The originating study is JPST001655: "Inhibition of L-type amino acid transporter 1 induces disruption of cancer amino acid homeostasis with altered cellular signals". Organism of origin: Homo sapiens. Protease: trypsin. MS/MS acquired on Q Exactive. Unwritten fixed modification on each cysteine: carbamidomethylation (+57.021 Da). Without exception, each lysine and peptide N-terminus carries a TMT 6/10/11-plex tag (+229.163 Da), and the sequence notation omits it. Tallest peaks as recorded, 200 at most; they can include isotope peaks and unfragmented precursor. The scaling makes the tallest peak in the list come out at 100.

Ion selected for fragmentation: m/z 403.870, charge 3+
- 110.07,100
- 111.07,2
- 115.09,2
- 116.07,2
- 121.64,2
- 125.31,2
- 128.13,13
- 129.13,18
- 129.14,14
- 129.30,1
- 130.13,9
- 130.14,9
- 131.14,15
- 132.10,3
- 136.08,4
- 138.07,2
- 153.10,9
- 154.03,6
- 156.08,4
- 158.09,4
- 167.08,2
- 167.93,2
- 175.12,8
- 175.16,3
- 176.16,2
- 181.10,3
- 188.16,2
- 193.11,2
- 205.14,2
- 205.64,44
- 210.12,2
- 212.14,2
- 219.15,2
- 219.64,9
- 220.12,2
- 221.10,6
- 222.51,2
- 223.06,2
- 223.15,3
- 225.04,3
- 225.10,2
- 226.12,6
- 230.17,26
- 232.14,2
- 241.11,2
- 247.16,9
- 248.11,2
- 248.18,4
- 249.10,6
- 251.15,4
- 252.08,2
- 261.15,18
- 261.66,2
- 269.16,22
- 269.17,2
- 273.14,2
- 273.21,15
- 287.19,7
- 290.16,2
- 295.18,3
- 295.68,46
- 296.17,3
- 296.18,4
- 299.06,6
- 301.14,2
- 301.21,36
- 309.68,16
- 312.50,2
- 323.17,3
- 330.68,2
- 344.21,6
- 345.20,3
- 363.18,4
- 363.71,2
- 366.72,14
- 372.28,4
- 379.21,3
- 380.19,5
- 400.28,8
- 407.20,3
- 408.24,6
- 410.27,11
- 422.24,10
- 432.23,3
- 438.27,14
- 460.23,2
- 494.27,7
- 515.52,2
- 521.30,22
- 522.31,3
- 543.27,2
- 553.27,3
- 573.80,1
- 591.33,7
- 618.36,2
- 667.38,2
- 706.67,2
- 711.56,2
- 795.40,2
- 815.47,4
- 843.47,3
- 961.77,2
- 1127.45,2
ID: GFSPS(+79.97)HLR
How sure: 75%
Measured neutral mass: 1208.588 Da
Peaks accounted for: 110.07 (Imm-H), 111.07 (Imm-H M+1), 128.13 (reporter ion), 129.13 (reporter ion), 129.14 (reporter ion), 130.13 (reporter ion), 130.14 (reporter ion), 131.14 (reporter ion), 158.09 (y1-NH3), 175.12 (y1), 230.17 (intact tag), 287.19 (b1), 296.17 (y5-H3PO4++), 408.24 (y3-NH3), 521.30 (b3), 522.31 (b3 M+1), 591.33 (y5-H3PO4), 618.36 (b4)